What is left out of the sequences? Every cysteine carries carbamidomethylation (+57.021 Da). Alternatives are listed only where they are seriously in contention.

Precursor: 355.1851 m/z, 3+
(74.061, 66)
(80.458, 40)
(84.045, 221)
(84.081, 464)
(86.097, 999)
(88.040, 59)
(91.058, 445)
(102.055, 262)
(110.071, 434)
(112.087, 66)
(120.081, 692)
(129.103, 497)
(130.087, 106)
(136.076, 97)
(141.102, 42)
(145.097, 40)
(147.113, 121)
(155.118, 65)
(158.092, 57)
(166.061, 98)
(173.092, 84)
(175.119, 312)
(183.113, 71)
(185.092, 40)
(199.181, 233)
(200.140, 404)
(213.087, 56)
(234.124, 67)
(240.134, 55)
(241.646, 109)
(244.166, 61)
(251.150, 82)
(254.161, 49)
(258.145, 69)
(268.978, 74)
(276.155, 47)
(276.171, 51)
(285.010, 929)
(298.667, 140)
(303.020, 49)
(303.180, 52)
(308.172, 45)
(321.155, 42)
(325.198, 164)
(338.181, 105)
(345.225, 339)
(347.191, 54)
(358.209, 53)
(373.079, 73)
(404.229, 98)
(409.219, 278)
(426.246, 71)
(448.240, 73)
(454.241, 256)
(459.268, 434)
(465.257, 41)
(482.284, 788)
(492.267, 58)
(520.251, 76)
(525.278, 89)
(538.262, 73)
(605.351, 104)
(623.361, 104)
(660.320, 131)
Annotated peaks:
mz,ion
147.113,y1 +K
74.061,y1++
276.155,y2 +E
347.191,y3 +A
448.240,y4 +T
660.320,y6 +PD
276.171,b2 +FK
404.229,b3 +Q
129.103,y1-H2O
130.087,y1-NH3
258.145,y2-H2O
84.045,imm(E-H2O)
84.081,imm(K-NH3)
88.040,imm(D)
102.055,imm(E)
120.081,imm(F)
What it could be: {"FKQPDTAEK": "90%"}
Modifications: none
Calculated monoisotopic mass: 1062.5346 Da
Precursor error: -1.0 ppm
Explained intensity: 26%
Backbone bonds with an ion: 6 of 8
Protein match: Lupus la ribonucleoprotein, putative (C4QIH2)
Protein positions: 297-305
Species: Schistosoma mansoni
Stretches of unproven order: F1-K2, P4-D5

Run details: Species sampled: Schistosoma mansoni. Recorded for this sample: material: esophageal fragment; time: adult, 45 days after mouse infection. Peptides were produced with trypsin as the protease.